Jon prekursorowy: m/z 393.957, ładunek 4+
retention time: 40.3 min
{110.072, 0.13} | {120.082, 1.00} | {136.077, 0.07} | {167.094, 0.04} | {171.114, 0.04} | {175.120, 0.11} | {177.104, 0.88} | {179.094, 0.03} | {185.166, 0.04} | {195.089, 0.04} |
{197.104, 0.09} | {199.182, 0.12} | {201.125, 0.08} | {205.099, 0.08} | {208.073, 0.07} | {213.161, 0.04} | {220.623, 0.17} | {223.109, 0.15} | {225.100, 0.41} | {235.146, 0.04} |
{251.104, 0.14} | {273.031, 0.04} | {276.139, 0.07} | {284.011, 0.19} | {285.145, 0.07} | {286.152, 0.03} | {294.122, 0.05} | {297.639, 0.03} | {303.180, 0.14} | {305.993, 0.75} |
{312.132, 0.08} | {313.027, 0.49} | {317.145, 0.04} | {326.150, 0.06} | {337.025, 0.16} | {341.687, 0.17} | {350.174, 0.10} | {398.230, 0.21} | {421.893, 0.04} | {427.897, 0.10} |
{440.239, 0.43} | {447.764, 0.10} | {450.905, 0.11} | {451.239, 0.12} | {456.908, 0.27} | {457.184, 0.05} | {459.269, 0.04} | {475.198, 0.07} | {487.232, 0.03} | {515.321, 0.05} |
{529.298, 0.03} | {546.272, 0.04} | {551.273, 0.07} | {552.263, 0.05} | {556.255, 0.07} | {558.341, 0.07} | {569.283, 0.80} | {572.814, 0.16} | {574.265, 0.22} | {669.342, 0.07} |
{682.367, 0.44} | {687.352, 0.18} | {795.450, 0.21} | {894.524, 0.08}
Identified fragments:
ion	m/z
y1	175.120
y2	303.180
y3	440.239
y3^2	220.623
y4	569.283
y4^2	285.145
y5	682.367
y5^2	341.687
y6	795.450
y6^2	398.230
y7	894.524
y7^2	447.764
y8^2	529.298
y9^2	572.814
y10^3	427.897
y11^3	456.908
b2	205.099
y2-NH3	286.152
y4-H2O	551.273
y4-H2O^2	276.139
a2	177.104
internal-VL-CO	185.166
internal-SH-CO	197.104
internal-VL	213.161
internal-SY-CO	223.109
internal-SH	225.100
internal-SY	251.104
internal-SHS-H2O	294.122
internal-SHS	312.132
internal-SYV	350.174
internal-SHSY	475.198
internal-HSYV	487.232
H immonium	110.072
F immonium	120.082
Y immonium	136.077
Candidates: {"GFSHSYVLIEHQR": "99%"}
PTMs: none
Formula: C71H105N21O20
Monoisotopic mass: 1571.7845 Da
Matched intensity: 68%
Bond coverage: 11 of 12
Protein match: Zinc finger protein 572 (ZNF572, Q7Z3I7)
Location: 252-264
Taxon: Homo sapiens
Neutral mass: 1571.799 Da

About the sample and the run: Species of origin: Homo sapiens. The protein sample was treated with trypsin for digestion. The technique used to fragment the peptides was HCD.